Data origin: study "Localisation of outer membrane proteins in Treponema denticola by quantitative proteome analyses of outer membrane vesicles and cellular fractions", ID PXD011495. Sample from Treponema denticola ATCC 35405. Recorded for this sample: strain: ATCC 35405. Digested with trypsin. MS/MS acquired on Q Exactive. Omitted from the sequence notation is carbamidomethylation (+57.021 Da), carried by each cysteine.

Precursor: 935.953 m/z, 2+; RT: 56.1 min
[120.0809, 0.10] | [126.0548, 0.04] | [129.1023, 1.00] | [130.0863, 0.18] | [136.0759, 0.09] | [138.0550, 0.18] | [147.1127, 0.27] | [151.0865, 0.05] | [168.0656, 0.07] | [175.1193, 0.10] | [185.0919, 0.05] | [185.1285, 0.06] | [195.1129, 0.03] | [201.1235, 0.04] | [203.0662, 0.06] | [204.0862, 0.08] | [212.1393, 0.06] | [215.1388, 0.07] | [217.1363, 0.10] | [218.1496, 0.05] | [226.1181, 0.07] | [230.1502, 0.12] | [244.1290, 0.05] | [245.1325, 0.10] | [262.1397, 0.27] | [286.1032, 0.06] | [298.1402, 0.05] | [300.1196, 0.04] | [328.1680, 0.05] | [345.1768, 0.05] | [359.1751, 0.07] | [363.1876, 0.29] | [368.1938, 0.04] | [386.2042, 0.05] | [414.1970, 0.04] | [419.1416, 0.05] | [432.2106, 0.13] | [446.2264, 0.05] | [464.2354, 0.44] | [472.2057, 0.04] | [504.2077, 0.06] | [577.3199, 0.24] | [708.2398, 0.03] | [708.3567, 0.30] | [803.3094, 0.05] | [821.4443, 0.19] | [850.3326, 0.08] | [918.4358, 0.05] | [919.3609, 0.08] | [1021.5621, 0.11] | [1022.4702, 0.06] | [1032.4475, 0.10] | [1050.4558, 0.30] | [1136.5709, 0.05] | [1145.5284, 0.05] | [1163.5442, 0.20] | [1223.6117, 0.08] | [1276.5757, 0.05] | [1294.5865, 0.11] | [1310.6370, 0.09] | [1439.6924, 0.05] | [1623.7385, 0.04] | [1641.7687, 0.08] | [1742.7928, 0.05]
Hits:
* KTSDESSDSIIMLTTDK	99%
Molecular formula: C76H131N19O33S
Calculated monoisotopic mass: 1869.8877 Da
Matched intensity: 78%
Cleavages seen: 14 of 16
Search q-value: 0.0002
Protein match: Alpha-2-macroglobulin family protein (TDE_2137, Q73KT0)
Position in protein: 958-974
Organism: Treponema denticola
Neutral mass: 1869.891 Da
Residues whose order the peaks leave open: S3-D4, S9-I10
What each peak is:
- y1+, 147.1127
- y2+, 262.1397
- y3+, 363.1876
- y4+, 464.2354
- y5+, 577.3199
- y6+, 708.3567
- y7+, 821.4443
- y9+, 1021.5621
- y10+, 1136.5709
- y11+, 1223.6117
- y12+, 1310.6370
- y13+, 1439.6924
- y15+, 1641.7687
- y16+, 1742.7928
- b2+, 230.1502
- b4+, 432.2106
- b8+, 850.3326
- b10+, 1050.4558
- b11+, 1163.5442
- b12+, 1294.5865
- y1-H2O+, 129.1023
- y1-NH3+, 130.0863
- y2-H2O+, 244.1290
- y3-H2O+, 345.1768
- y4-H2O+, 446.2264
- y15-H2O+, 1623.7385
- b2-H2O+, 212.1393
- b4-H2O+, 414.1970
- b9-H2O+, 919.3609
- b10-H2O+, 1032.4475
- b11-H2O+, 1145.5284
- b12-H2O+, 1276.5757
- a10+, 1022.4702
- SI internal, 201.1235
- SD internal, 203.0662
- LT internal, 215.1388
- IM-CO internal, 217.1363
- IM internal, 245.1325
- SDES internal, 419.1416